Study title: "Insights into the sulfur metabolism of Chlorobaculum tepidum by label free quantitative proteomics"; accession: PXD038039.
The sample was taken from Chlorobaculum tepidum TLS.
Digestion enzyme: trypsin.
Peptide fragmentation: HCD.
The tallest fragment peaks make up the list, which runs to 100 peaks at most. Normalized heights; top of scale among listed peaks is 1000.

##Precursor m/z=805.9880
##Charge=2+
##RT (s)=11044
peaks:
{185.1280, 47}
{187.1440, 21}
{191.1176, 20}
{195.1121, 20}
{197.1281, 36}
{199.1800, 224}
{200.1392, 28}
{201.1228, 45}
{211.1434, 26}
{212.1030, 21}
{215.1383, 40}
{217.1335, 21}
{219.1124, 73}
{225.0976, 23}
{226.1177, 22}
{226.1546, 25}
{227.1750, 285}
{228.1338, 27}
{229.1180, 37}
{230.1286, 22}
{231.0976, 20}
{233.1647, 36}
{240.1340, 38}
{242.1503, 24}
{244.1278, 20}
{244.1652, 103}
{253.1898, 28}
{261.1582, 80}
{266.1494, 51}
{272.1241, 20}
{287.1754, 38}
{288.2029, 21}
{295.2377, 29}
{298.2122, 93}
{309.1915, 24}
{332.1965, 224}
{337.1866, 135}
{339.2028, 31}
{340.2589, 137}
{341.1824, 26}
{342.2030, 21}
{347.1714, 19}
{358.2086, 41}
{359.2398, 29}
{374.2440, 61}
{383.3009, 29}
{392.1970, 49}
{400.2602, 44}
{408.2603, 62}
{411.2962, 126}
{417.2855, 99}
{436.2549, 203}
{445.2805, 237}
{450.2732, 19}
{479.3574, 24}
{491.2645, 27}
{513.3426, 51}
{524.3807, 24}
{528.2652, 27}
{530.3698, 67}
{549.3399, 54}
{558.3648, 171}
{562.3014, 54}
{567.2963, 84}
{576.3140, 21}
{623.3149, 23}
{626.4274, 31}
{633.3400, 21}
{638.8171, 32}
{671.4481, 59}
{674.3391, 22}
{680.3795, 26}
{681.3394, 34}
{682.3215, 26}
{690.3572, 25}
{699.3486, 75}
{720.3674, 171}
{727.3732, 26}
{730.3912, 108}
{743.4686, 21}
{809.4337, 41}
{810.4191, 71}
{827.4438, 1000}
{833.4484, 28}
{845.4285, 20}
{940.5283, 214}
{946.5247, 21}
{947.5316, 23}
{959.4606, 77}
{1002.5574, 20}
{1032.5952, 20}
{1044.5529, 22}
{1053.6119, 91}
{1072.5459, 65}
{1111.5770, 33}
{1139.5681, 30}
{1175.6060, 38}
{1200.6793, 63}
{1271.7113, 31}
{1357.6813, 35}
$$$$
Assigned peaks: 261.1582 -> y2 +NK | 392.1970 -> y3 +M | 491.2645 -> y4 +V | 562.3014 -> y5 +A | 633.3400 -> y6 +A | 730.3912 -> y7 +P | 827.4438 -> y8 +P | 940.5283 -> y9 +L | 1053.6119 -> y10 +I | 1200.6793 -> y11 +F | 1271.7113 -> y12 +A | 227.1750 -> b2 +LI | 340.2589 -> b3 +L | 411.2962 -> b4 +A | 558.3648 -> b5 +F | 671.4481 -> b6 +I | 244.1278 -> y2-NH3 | 810.4191 -> y8-NH3 | 199.1800 -> a2 | 383.3009 -> a4 | 530.3698 -> a5 | 185.1280 -> int LA | 191.1176 -> int AF-CO | 195.1121 -> int PP | 211.1434 -> int LP | 219.1124 -> int AF | 240.1340 -> int PAA | 242.1503 -> int AAV | 266.1494 -> int PPA | 298.2122 -> int ILA | 332.1965 -> int LAF | 337.1866 -> int PPAA | 339.2028 -> int PAAV | 374.2440 -> int FIL | 436.2549 -> int PPAAV | 445.2805 -> int ILAF | 567.2963 -> int PPAAVM
Best hit: LILAFILPPAAVMNK (near certain, 99%)
Mods: none; Precursor mass error: -0.9 ppm; Share of listed intensity explained: 66%; Protein match: Ric1 protein (CT0081, Q8KG87); Protein positions: 6-20; Species: Chlorobaculum tepidum; Neutral mass: 1609.961 Da; Residues the ladder does not order: N14-K15